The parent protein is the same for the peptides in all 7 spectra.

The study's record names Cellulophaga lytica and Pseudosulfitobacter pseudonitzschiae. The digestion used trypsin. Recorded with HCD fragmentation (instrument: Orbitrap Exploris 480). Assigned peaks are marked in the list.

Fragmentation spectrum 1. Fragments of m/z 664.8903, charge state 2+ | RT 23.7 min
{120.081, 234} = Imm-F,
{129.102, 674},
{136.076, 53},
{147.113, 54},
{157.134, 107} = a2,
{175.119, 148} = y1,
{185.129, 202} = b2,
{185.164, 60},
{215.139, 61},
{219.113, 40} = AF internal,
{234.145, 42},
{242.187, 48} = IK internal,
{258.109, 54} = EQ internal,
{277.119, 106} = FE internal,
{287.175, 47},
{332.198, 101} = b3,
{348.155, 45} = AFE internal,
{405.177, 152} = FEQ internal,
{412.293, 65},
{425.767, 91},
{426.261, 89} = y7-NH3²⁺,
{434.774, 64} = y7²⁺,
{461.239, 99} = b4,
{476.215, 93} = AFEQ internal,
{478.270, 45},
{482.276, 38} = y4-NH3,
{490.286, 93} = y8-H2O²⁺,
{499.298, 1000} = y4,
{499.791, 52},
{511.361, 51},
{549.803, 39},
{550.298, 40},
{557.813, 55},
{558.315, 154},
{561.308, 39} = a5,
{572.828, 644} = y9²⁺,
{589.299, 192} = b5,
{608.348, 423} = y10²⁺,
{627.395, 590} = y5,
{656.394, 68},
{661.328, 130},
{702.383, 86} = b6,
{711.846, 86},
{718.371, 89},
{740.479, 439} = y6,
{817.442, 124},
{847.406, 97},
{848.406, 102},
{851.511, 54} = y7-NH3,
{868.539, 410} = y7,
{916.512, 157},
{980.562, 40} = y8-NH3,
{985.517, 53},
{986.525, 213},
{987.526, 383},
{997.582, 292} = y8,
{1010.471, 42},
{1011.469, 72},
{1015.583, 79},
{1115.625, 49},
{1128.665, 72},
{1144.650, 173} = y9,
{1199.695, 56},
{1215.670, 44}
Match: IAFEQIKPQVR (0.99)
Apparently also in the isolation window: KALVVVLDNAASK (2+, m/z 664.40): y1 147.113, y2 234.145, b4 412.293, b5 511.361, y7 718.371, y8 817.442, y9 916.512, y10 1015.583, y11 1128.665, y12 1199.695

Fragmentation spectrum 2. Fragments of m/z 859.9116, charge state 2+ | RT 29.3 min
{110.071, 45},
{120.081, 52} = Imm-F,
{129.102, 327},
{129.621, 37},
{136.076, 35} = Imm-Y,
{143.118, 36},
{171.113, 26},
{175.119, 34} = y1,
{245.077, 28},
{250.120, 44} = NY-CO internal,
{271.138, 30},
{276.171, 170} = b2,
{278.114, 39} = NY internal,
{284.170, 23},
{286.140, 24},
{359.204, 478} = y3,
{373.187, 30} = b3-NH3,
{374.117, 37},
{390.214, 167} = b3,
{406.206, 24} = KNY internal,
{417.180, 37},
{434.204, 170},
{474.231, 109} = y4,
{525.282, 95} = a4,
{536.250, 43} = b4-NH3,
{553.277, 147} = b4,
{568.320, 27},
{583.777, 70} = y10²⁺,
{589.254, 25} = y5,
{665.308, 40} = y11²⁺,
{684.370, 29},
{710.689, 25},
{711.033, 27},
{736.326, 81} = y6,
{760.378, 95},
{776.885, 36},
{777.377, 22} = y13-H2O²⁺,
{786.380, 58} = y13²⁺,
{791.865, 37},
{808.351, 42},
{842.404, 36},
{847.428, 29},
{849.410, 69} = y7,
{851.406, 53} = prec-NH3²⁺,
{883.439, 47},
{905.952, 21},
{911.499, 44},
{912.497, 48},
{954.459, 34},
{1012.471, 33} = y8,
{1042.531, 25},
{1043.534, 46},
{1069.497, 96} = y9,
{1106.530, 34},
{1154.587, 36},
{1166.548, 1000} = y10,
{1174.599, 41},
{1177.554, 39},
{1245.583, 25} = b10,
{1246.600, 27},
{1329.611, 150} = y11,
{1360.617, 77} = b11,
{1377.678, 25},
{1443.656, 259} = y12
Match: FKNYPGYIFDDPSR (0.99)

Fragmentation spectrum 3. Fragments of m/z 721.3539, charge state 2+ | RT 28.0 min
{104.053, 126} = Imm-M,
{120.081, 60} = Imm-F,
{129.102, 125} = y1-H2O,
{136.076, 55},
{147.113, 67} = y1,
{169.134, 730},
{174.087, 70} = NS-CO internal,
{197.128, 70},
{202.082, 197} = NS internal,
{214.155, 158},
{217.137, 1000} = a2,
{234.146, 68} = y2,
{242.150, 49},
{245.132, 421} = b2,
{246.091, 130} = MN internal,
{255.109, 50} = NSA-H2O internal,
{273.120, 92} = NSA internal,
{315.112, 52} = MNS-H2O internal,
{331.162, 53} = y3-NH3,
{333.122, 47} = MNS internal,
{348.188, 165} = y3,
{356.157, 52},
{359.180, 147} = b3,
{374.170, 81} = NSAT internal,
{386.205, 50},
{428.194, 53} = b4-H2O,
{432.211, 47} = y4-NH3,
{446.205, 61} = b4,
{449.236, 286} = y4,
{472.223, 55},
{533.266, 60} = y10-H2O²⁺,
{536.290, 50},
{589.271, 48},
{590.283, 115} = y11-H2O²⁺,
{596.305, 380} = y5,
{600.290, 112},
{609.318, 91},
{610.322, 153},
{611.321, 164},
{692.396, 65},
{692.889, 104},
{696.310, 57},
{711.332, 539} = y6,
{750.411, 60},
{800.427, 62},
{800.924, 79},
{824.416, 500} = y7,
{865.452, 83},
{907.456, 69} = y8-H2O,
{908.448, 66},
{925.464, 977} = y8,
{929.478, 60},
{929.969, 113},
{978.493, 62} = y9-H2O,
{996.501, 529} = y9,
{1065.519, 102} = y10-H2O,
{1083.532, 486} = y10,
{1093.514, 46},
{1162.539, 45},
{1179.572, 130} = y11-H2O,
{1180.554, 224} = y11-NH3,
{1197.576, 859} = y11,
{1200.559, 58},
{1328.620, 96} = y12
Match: LMNSATLDFTNSK (0.99)

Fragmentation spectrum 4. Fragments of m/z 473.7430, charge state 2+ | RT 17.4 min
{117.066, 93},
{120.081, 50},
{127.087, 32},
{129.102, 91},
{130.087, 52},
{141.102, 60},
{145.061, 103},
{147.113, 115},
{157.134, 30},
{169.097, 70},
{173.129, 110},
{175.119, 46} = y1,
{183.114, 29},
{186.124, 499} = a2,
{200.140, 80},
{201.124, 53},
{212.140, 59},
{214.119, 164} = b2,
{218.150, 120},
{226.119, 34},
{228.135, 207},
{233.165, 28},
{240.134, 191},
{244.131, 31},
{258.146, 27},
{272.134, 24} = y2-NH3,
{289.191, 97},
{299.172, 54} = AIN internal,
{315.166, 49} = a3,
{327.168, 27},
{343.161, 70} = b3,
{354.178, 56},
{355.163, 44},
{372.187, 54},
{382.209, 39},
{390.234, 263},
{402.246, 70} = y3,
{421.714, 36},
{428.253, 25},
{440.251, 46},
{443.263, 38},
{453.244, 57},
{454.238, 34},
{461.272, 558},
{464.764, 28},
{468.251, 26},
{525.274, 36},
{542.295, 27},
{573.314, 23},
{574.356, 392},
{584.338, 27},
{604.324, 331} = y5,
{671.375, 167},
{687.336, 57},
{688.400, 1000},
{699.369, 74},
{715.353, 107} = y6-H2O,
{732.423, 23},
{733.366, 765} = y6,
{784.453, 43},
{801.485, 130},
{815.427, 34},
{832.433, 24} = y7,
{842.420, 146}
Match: NVEMAINR (0.99)
Apparently also in the isolation window: GSINLATAAK (2+, m/z 473.27): b2 145.061, y1 147.113, y2 218.150, b3 258.146, b4 372.187, y4 390.234, y5 461.272, y6 574.356, y7 688.400, y8 801.485

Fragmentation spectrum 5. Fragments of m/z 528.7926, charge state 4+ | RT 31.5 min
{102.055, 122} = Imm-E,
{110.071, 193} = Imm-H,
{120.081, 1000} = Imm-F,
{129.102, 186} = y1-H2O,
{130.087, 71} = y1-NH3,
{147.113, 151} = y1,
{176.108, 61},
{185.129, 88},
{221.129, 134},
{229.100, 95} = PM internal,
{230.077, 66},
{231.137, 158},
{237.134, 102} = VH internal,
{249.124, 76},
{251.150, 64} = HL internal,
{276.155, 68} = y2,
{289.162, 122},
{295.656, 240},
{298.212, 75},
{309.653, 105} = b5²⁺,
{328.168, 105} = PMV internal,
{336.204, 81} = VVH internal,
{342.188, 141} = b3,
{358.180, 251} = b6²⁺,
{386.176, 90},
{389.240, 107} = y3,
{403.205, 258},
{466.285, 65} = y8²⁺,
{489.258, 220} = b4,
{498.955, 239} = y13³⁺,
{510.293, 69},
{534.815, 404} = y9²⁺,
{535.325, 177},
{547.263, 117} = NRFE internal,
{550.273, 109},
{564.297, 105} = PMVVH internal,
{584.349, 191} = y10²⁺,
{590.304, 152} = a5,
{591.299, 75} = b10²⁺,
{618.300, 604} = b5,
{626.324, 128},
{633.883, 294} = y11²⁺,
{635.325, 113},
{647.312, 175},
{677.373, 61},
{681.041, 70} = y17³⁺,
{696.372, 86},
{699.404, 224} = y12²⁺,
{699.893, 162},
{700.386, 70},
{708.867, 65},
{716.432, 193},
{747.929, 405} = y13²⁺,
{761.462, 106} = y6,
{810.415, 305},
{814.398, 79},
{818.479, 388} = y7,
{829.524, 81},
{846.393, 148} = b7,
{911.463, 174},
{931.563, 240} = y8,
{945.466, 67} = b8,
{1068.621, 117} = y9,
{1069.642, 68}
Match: ANRFEPMVVHLGPFKLEK (0.99)

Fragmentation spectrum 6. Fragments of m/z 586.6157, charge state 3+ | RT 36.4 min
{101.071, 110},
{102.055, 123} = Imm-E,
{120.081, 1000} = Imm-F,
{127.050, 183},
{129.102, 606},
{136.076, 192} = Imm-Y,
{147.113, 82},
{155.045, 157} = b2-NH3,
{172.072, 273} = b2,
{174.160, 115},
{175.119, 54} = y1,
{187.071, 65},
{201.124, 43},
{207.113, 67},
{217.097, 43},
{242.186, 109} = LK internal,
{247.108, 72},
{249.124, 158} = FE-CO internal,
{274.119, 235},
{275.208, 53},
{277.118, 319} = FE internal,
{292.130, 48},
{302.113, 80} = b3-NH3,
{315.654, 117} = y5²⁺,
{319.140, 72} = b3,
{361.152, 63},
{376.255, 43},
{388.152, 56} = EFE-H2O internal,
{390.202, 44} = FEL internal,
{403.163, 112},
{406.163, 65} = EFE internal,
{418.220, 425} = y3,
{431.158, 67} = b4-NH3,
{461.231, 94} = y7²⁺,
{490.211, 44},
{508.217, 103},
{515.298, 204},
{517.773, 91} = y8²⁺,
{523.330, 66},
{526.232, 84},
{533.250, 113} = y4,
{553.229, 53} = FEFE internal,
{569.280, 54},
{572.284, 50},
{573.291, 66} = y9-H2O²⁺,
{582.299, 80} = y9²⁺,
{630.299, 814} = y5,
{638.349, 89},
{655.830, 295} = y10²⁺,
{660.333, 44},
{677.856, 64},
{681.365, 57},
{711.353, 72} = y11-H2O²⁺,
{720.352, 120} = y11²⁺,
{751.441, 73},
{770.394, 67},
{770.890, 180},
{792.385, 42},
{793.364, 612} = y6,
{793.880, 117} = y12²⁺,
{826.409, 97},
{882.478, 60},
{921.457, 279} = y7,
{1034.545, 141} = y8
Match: GNFEFELKYPDWGR (0.99)

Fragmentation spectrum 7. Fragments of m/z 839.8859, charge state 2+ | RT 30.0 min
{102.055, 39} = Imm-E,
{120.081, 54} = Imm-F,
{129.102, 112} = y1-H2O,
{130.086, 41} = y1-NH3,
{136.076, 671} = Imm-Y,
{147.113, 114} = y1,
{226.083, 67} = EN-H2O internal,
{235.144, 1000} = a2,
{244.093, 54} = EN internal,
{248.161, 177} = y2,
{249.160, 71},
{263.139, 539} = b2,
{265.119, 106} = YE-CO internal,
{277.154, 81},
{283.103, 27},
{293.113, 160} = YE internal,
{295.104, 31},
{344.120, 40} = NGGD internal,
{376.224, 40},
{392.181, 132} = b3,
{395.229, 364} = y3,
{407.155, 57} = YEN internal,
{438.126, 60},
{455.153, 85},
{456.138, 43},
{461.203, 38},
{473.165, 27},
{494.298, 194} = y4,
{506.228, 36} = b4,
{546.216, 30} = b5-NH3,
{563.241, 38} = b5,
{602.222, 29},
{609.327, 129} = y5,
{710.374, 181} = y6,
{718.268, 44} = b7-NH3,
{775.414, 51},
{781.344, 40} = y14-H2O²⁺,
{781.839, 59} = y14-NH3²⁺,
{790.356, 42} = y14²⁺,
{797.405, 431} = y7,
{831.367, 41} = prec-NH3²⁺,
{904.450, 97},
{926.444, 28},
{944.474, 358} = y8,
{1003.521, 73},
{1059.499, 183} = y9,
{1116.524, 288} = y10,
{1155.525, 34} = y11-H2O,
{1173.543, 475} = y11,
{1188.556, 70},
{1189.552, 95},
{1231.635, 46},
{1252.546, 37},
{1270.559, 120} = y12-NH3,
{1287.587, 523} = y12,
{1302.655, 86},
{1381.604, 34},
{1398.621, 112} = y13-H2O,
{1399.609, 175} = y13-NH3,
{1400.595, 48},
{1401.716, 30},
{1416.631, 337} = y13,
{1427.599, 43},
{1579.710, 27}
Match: VYENGGDFSTDVFTK (0.99)

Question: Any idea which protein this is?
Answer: Alpha-2-macroglobulin domain protein (Celly_1124, F0RFK4, Cellulophaga lytica).